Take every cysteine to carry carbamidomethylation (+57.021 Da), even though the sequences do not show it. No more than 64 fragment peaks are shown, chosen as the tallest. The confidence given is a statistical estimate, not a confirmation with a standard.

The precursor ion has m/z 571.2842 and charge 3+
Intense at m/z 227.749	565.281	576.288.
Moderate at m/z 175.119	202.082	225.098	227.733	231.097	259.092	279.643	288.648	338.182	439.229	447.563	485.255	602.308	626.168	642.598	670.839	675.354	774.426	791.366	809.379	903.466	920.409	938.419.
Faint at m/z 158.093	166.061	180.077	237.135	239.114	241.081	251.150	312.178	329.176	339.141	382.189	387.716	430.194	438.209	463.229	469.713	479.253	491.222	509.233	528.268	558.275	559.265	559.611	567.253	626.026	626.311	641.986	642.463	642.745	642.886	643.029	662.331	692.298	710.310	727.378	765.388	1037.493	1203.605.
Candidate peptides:
1. EEIHSNVEVVHTYR [99%]
Mods: none | Molecular formula: C74H114N22O25 | Calculated mass: 1710.8325 Da | Mass error: -1.0 ppm | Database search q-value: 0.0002 | Neutral mass: 1710.831 Da
Annotated peaks: y1 (175.119), y2 (338.182), y3 (439.229), y4 (576.288), y4²⁺ (288.648), y5 (675.354), y6 (774.426), y6²⁺ (387.716), y7 (903.466), y10 (1203.605), y10²⁺ (602.308), y11²⁺ (670.839), y11³⁺ (447.563), y12²⁺ (727.378), y12³⁺ (485.255), y13³⁺ (528.268), b2 (259.092), b4 (509.233), b6 (710.310), b7 (809.379), b8 (938.419), b8²⁺ (469.713), b9 (1037.493), y1-NH3 (158.093), y4-H2O (558.275), y4-NH3 (559.265), y4-H2O²⁺ (279.643), y5-H2O²⁺ (329.176), y11-NH3²⁺ (662.331), b2-H2O (241.081), b4-H2O (491.222), b6-H2O (692.298), b7-H2O (791.366), b8-H2O (920.409), a2 (231.097), p-H2O³⁺ (565.281), int. SN (202.082), int. HS (225.098), int. VH (237.135), int. HT (239.114), int. IH (251.150), int. HSN (339.141), int. SNVE (430.194), int. HSNV (438.209)

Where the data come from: Protein cleavage by trypsin. Precursors were fragmented using HCD.